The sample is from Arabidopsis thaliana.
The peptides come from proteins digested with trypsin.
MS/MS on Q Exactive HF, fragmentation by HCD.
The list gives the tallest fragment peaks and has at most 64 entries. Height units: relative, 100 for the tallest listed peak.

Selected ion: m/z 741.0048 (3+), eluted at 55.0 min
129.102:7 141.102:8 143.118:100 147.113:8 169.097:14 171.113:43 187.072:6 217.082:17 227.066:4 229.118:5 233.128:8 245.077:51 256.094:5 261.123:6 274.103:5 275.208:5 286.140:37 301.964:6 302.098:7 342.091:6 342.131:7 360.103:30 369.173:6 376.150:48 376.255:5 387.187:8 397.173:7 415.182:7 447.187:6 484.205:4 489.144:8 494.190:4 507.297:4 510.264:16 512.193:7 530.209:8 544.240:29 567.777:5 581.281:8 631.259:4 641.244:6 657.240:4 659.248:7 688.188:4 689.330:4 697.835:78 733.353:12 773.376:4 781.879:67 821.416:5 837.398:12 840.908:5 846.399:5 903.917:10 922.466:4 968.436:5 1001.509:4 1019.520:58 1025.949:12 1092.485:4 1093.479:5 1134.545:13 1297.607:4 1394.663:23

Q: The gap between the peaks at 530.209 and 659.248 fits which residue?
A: Spacing 129.039 -> glutamate (E), residue mass 129.043.

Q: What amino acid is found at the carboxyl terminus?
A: K, that is, lysine.

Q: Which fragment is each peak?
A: a2 at 143.118, y12^2 at 697.835, y14^2 at 781.879, y9 at 1019.520, int. DE at 245.077, int. PYD at 376.150, b2 at 171.113, b3 at 286.140, int. DED at 360.103, int. PAPYD at 544.240, y12 at 1394.663, int. DE-CO at 217.082, y9^2 at 510.264, int. PA at 169.097, y10 at 1134.545, y15-H2O^2 at 837.398, y13^2 at 733.353, y18^2 at 1025.949, y16^2 at 903.917, b5 at 530.209, int. PA-CO at 141.102, int. PY-CO at 233.128, int. DEDE at 489.144, y1 at 147.113, a4 at 387.187, y1-H2O at 129.102, b4 at 415.182, b6 at 659.248, int. DEP at 342.131, b4-H2O at 397.173, int. PY at 261.123, int. APYD at 447.187, b6-H2O at 641.244, int. DED-H2O at 342.091, y3 at 376.255, y15^2 at 846.399, y7 at 821.416, y17^2 at 968.436, y10^2 at 567.777, y2 at 275.208, int. LD at 229.118, y8 at 922.466, y11 at 1297.607, y4 at 507.297, a6 at 631.259, int. DE-H2O at 227.066, y9-H2O at 1001.509

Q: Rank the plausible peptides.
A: GLDEDEPAPYDPTGQEMTKK, 0.99

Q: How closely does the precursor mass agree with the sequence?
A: A theoretical m/z of 741.0037 puts the error at +1.5 ppm.

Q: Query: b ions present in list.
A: b2, b3, b4, b5 and b6.